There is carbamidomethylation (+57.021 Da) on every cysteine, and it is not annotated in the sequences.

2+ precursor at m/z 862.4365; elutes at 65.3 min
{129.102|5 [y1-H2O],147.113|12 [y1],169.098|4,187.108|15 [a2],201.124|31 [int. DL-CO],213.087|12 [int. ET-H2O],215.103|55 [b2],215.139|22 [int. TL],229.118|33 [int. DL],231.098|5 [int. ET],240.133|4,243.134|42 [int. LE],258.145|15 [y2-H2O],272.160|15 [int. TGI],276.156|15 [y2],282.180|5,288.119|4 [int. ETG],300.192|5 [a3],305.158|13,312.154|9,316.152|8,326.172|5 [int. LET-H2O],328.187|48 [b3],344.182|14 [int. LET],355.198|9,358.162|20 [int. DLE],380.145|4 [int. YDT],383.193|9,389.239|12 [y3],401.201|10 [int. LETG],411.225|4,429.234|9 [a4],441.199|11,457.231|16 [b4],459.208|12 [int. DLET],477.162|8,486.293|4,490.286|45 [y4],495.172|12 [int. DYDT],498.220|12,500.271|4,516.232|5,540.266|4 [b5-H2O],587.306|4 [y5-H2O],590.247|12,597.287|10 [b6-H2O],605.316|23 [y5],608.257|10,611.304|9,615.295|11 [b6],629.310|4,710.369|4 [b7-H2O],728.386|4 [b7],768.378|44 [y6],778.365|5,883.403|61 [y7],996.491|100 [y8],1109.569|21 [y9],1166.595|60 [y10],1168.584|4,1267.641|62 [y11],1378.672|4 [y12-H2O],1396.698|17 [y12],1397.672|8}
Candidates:
- VDLETGIIDYDTLEK [very high, 99%]
Modifications: none
Molecular formula: C76H122N16O29
Monoisotopic mass: 1722.8564 Da
Mass error: +1.2 ppm
Share of listed intensity explained: 85%
Backbone bonds with an ion: 13 of 14
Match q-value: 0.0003
Protein match: Serine hydroxymethyltransferase (BJF96_g4155, A0A2J8F664)
Location: 170-184
Protein's organism: Verticillium dahliae

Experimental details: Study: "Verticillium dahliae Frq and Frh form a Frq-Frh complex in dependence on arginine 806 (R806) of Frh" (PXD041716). Sample species: Verticillium dahliae JR2. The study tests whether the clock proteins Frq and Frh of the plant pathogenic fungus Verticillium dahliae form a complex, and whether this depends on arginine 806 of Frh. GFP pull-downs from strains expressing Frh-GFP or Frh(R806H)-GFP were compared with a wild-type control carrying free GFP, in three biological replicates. Sample details: strain: JR2; material: mycelium; medium: simulated xylem medium (liquid); time: 2 days. Enzymatic digestion was performed using trypsin. Instrument = Q Exactive HF; fragmentation = HCD.